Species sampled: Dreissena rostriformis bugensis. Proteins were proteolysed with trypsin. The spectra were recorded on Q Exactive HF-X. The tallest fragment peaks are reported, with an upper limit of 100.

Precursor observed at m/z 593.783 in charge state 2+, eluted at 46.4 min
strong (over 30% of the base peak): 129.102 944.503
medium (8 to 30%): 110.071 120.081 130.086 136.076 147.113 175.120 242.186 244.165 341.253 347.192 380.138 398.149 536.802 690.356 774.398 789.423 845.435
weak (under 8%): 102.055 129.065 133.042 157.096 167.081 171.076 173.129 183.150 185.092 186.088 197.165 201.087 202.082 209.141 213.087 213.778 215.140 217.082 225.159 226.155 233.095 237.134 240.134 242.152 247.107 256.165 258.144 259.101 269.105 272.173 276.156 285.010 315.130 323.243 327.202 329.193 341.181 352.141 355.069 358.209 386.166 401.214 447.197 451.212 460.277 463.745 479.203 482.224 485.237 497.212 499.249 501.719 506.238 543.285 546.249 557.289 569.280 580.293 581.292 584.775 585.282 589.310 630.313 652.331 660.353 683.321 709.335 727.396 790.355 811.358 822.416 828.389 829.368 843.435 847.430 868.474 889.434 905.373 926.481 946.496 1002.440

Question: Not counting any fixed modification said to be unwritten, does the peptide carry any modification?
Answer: No, there is none to report.

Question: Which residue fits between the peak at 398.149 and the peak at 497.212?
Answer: With a residue mass of 99.068, valine (V) matches the gap of 99.063.

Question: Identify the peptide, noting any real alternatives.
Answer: EMHVFNANPK
P(correct): 0.90
Other candidates: nothing close

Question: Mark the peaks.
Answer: 102.055 = a1, 110.071 = imm H, 120.081 = imm F, 129.102 = y1-H2O, 130.086 = y1-NH3, 147.113 = y1, 226.155 = y2-H2O, 233.095 = a2, 244.165 = y2, 341.181 = y3-NH3, 358.209 = y3, 380.138 = b3-H2O, 398.149 = b3, 447.197 = int(FNAN), 463.745 = y8++, 479.203 = b4-H2O, 497.212 = b4, 543.285 = y5, 584.775 = parent-H2O++, 585.282 = parent-H2O++ 13C, 690.356 = y6, 789.423 = y7, 811.358 = b7-H2O, 829.368 = b7, 926.481 = y8

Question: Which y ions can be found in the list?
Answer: y1, y2, y3, y5, y6, y7 and y8.

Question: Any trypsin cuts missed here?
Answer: No missed sites.